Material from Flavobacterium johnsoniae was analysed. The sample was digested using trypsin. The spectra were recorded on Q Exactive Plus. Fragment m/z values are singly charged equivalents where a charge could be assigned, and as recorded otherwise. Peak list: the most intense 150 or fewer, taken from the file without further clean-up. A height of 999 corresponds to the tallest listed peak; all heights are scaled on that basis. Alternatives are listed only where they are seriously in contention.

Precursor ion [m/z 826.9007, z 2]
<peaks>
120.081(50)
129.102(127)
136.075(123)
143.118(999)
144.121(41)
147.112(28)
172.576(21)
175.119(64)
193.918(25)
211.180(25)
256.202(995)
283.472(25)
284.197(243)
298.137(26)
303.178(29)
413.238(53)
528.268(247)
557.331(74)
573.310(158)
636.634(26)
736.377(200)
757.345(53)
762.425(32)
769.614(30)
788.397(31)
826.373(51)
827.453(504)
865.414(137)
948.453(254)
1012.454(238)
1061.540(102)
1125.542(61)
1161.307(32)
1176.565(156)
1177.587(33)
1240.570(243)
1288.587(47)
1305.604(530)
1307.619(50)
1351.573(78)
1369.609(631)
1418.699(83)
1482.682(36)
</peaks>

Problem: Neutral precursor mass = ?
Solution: 1651.787 Da, obtained as 2 × (m/z − 1.00728).

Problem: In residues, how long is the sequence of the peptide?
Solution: 13 residues in total.

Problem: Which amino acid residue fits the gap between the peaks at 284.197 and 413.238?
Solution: Observed difference: 129.041. Matching residue: glutamate (E). Residue mass: 129.043.

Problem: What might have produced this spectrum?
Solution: (cam)-IIEDIM(ox)EYGNVQR
How sure: fairly high

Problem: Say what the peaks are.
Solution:
| m/z | ion |
|---|---|
| 143.118 | a1 |
| 256.202 | a2 |
| 1369.609 | y11 |
| 1305.604 | y11-CH4SO |
| 948.453 | y8-CH4SO |
| 528.268 | b4 |
| 1240.570 | y10 |
| 284.197 | b2 |
| 1012.454 | y8 |
| 736.377 | y6 |
| 573.310 | y5 |
| 1176.565 | y10-CH4SO |
| 865.414 | y7 |
| 136.075 | immonium Y |
| 1061.540 | y9-CH4SO |
| 1418.699 | y12-CH4SO |
| 175.119 | y1 |
| 1125.542 | y9 |
| 413.238 | b3 |
| 144.121 | a1 iso1 |
| 1482.682 | y12 |
| 788.397 | b6 |
| 303.178 | y2 |

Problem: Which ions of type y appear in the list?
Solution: y1, y2, y5, y6, y7, y8, y9, y10, y11 and y12.

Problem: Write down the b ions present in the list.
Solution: b2, b3, b4 and b6.

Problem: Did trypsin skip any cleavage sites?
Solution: It has none.

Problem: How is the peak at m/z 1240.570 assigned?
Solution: m/z: 1240.570 | Ion: y10 | Description: the last 10 residues (DIMEYGNVQR), charge 1+